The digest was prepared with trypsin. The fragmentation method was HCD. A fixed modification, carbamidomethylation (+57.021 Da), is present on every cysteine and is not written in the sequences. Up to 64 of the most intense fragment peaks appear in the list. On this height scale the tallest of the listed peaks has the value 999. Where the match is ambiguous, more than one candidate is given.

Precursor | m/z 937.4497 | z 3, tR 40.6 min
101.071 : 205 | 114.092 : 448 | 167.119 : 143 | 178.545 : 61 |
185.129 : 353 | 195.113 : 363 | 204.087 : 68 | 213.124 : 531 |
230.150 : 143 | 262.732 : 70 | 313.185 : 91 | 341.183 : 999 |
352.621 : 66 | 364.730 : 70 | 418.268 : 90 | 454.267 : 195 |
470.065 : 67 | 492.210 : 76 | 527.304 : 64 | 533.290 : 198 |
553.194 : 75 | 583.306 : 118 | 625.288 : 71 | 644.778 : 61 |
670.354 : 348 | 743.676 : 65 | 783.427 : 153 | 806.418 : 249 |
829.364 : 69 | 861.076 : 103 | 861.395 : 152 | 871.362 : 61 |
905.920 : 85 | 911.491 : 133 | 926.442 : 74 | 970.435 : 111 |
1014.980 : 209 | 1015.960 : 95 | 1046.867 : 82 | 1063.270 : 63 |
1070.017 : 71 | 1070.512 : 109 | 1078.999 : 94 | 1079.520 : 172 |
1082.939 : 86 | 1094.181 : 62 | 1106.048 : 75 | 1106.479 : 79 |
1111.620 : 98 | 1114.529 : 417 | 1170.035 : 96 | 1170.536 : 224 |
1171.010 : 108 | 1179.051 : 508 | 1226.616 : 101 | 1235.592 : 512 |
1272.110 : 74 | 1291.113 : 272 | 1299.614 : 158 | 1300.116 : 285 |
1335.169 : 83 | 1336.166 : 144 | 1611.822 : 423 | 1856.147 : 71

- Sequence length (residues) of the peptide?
  Its length is 24 residues.

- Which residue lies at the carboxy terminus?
  K, that is, lysine.

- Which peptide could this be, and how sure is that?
  (ac)-VAQLEAQCQEPCKDTVQIHDITGK - very strong

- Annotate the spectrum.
  101.071 (Q immonium), 114.092 (a1), 185.129 (a2), 195.113 (b2-H2O), 213.124 (b2), 313.185 (a3), 341.183 (b3), 418.268 (y4), 454.267 (b4), 533.290 (y5), 583.306 (b5), 670.354 (y6), 783.427 (y7), 806.418 (y14++), 911.491 (y8), 926.442 (y16-NH3++), 1014.980 (y17++), 1070.017 (y18-H2O++), 1070.512 (b9), 1078.999 (y18++), 1111.620 (y10), 1114.529 (y19++), 1170.035 (y20-H2O++), 1170.536 (y20-NH3++), 1179.051 (y20++), 1235.592 (y21++), 1291.113 (y22-NH3++), 1299.614 (y22++), 1300.116 (y22++ 13C), 1611.822 (y14)

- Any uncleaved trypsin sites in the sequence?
  1, after K13.